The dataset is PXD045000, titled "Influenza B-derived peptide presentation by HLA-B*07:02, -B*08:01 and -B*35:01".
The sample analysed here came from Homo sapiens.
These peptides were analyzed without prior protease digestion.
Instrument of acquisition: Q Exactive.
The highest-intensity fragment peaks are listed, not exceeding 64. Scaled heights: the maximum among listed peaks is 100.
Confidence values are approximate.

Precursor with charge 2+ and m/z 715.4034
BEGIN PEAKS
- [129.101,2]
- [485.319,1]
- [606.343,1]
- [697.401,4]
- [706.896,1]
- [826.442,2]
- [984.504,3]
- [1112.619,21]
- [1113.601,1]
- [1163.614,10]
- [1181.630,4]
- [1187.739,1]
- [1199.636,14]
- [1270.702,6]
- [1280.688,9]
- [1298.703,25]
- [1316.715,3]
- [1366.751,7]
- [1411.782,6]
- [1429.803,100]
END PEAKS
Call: TVRKPDETGKSVL
Confidence in the match: confident
Molecular formula: C61H108N18O21
Theoretical neutral mass: 1428.7936 Da
Bond coverage: 7 of 12
Source protein: Polyphosphoinositide phosphatase (FIG4, Q92562)
Position in protein: 714-726
Protein's organism: Homo sapiens
Order taken from the database: T1-K4, P5-D6, T8-G9
Peak annotations:
485.319 b4+
606.343 y11-H2O++
697.401 b6+
706.896 parent-NH3++
826.442 b7+
984.504 b9+
1112.619 b10+
1181.630 b11-H2O+
1199.636 b11+
1280.688 b12-H2O+
1298.703 b12+
1429.803 parent+